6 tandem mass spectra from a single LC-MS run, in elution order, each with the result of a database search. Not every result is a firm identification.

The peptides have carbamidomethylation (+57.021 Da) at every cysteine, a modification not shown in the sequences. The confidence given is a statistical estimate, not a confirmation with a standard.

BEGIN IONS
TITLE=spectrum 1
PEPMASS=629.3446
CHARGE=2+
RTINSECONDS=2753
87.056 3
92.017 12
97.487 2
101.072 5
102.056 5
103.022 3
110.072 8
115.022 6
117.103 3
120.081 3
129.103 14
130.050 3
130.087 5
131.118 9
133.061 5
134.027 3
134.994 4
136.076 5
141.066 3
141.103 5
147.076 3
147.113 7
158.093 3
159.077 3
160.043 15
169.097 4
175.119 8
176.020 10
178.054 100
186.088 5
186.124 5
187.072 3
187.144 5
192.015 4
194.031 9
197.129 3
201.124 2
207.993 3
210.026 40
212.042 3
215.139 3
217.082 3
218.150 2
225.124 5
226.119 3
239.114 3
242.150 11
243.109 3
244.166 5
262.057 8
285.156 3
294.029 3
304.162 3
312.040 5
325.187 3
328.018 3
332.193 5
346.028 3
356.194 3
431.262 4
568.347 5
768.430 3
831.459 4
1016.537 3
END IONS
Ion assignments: y1 +K (147.11); y2 +A (218.15); y3 +N (332.19); y4 +V (431.26); y8 (831.46); y10 +NA (1016.54); b2 +IQ (242.15); b3 +N (356.19); y1-H2O (129.10); y1-NH3 (130.09); y2-NH3 (201.12); b2-NH3 (225.12); Imm-N (87.06); Imm-Q (101.07)
Assignment: IQNAGTE[Methyl]VVNAK - 35% or anything else - 65%

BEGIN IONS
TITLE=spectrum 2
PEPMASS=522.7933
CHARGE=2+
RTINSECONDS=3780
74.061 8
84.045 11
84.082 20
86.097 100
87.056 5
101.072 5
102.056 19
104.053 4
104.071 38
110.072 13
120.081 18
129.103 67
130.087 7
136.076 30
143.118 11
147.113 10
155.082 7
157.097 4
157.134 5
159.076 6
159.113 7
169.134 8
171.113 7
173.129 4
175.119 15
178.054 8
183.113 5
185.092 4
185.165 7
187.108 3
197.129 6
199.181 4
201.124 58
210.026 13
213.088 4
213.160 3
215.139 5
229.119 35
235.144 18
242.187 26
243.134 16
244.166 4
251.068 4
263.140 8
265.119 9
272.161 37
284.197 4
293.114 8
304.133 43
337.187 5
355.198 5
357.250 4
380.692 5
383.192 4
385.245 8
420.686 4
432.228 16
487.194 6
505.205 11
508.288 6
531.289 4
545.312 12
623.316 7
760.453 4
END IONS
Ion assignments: y3 +PGM (304.13); y4 +K (432.23); y5 +L (545.31); b2 +VE (229.12); a2 (201.12); int TGL (272.16); int GLL (284.20); int TGLL (385.25); Imm-T (74.06); Imm-E-H2O (84.05); Imm-K-NH3 (84.08); Imm-L/I (86.10); Imm-E (102.06); Imm-M (104.05)
Assignment: VETGLLKPGM - 50% or anything else - 50%

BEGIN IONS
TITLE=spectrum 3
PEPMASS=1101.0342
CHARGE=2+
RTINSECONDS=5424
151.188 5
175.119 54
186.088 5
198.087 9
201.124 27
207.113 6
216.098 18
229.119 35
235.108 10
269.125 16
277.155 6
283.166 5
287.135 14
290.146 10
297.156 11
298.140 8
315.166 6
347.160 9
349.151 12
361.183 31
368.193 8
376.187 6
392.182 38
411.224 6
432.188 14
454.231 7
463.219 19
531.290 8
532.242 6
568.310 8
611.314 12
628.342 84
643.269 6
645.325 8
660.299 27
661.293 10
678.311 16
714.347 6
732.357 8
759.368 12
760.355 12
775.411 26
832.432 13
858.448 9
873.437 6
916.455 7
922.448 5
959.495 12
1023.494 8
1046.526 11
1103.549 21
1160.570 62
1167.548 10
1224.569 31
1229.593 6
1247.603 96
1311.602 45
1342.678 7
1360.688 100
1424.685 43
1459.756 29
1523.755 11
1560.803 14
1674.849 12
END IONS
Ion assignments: none
Assignment: unidentified

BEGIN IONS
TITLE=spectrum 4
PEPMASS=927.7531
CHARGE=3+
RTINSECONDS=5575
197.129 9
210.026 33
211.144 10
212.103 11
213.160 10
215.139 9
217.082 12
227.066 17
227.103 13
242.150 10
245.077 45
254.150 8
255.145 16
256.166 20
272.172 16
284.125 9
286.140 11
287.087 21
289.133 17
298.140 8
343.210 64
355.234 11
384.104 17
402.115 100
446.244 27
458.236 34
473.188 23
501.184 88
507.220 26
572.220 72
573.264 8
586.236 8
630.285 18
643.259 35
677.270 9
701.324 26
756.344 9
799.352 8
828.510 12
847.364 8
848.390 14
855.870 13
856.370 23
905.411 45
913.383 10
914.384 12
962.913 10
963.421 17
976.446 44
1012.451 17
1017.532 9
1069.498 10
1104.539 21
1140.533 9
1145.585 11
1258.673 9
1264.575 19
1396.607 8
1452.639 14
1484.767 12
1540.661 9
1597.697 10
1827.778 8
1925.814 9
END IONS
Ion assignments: none
Assignment: unknown

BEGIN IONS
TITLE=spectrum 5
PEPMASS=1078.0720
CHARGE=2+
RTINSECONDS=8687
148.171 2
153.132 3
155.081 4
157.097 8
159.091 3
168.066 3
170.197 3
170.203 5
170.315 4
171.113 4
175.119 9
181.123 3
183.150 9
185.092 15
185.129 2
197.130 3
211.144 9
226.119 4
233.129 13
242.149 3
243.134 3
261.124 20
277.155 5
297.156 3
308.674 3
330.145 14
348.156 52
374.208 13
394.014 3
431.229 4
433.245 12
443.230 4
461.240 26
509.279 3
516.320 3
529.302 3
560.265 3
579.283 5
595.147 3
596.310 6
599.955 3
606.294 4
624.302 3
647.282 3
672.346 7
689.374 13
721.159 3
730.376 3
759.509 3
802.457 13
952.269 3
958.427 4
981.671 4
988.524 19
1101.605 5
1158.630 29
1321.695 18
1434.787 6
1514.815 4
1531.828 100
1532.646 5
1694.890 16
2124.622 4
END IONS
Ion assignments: none
Assignment: no reliable match

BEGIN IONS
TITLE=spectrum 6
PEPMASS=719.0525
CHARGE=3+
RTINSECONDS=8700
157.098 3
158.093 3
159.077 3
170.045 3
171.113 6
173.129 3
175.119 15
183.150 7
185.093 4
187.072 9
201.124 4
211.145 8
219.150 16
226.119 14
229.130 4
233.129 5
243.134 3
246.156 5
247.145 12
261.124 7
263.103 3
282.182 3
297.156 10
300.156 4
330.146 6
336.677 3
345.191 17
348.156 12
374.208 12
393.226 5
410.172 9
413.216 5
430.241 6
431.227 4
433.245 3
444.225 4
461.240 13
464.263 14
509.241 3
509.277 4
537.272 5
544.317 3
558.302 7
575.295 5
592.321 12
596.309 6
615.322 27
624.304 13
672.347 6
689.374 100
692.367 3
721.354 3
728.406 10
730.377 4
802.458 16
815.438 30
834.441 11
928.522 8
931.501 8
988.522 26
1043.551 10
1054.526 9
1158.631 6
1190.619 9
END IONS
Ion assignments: none
Assignment: no confident match

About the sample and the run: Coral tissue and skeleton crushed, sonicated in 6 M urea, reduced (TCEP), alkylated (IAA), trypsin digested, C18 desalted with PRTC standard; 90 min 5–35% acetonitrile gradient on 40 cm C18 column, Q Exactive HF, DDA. Conditions of this sample: organism: Montipora capitata; material: coral tissue and skeletal matrix. Enzyme: trypsin. Peptides were fragmented with HCD.